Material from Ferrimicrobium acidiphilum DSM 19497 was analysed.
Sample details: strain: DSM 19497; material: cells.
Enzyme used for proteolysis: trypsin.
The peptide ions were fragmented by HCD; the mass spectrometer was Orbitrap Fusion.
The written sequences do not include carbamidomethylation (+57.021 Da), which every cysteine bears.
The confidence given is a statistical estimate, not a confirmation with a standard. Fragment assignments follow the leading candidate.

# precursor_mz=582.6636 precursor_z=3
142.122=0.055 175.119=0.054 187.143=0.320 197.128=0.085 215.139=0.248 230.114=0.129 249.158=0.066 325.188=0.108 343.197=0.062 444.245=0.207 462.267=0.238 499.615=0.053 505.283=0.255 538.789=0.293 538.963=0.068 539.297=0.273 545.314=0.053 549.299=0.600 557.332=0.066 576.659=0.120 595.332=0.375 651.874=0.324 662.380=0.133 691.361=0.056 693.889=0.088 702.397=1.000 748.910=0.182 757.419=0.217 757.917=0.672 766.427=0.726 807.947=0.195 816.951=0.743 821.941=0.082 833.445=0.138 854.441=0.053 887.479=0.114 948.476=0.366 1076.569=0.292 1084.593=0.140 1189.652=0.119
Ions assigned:
* 175.119 = y1
* 462.267 = y4
* 549.299 = y5
* 662.380 = y6
* 833.445 = y8
* 948.476 = y9
* 1076.569 = y10
* 538.789 = y10++
* 1189.652 = y11
* 595.332 = y11++
* 651.874 = y12++
* 702.397 = y13++
* 766.427 = y14++
* 816.951 = y15++
* 215.139 = b2
* 343.197 = b3
* 444.245 = b4
* 557.332 = b5
* 1084.593 = b10
* 693.889 = y13-NH3++
* 757.419 = y14-H2O++
* 757.917 = y14-NH3++
* 807.947 = y15-H2O++
* 197.128 = b2-H2O
* 325.188 = b3-H2O
* 187.143 = a2
* 576.659 = precursor-H2O+++
* 230.114 = int TQ
Plausible peptides:
  ITQTLIKDGNLSSTVR, secure
Modified residues: none
Precursor error: +0.4 ppm
Cleavages seen: 12 of 15
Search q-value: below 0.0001
Residues whose order the peaks leave open: G9-N10, S13-V15